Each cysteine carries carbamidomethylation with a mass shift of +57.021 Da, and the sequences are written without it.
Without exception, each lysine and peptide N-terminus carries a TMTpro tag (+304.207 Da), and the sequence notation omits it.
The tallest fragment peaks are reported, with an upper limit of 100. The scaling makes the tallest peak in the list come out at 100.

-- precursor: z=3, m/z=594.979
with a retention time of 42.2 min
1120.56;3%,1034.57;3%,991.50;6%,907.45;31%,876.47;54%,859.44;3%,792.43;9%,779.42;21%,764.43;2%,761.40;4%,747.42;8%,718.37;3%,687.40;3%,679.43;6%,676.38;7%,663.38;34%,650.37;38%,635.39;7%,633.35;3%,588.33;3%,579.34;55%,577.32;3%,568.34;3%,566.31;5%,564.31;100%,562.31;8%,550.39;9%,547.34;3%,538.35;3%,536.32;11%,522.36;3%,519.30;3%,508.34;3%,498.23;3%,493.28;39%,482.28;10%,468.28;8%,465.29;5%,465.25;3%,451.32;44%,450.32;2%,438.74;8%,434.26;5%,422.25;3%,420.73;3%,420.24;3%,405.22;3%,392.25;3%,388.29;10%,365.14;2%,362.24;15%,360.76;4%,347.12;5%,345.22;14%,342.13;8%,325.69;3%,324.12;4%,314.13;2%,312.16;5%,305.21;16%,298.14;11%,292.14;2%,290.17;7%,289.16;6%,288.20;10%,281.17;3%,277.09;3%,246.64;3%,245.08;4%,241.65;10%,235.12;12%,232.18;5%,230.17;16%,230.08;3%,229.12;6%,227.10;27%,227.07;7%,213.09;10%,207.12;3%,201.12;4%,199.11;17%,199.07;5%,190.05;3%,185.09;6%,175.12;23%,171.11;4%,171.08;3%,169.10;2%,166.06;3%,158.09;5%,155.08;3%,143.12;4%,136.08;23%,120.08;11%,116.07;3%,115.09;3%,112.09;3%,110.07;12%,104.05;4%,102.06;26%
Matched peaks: 175.12: y1; 288.20: y2; 345.22: y3; 482.28: y4; 241.65: y4++; 579.34: y5; 290.17: y5++; 650.37: y6; 325.69: y6++; 779.42: y7; 876.47: y8; 438.74: y8++; 991.50: y9; 362.24: b1; 493.28: b2; 564.31: b3; 663.38: b4; 792.43: b5; 907.45: b6; 158.09: y1-NH3; 465.25: y4-NH3; 562.31: y5-NH3; 633.35: y6-NH3; 761.40: y7-H2O; 859.44: y8-NH3; 536.32: a3; 635.39: a4; 764.43: a5; 143.12: AV-CO internal; 169.10: AP internal; 171.11: AV internal; 185.09: DP-CO internal; 199.11: PE-CO internal; 201.12: VE-CO internal; 207.12: PH-CO internal; 213.09: DP internal; 227.07: ED-H2O internal; 227.10: PE internal; 229.12: VE internal; 235.12: PH internal; 245.08: ED internal; 292.14: PHG internal; 298.14: PEA internal; 324.12: EDP-H2O internal; 342.13: EDP internal; 405.22: PHGL internal; 102.06: immonium E; 104.05: immonium M; 110.07: immonium H; 112.09: immonium R-NH3; 305.21: cleaved tag
Assignment: GMAVEDPEAPHGLR (99%)
Mods: only the fixed ones | Chemical formula: C70[13C]7H124N20[15N]2O24S | Backbone bonds with an ion: 13 of 13 | Neutral mass: 1781.915 Da | Residues whose order the peaks leave open: none

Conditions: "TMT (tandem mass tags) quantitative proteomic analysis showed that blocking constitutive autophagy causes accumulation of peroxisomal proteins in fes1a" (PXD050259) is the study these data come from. The sample was prepared from Arabidopsis thaliana. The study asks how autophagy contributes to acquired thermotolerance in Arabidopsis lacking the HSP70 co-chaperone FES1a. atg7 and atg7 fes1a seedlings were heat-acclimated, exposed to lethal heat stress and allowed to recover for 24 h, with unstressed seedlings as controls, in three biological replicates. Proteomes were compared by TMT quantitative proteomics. Sample conditions: material: seedlings; medium: MS solid medium. Protease for the digest: trypsin. Which instrument and fragmentation? Q Exactive HF and HCD.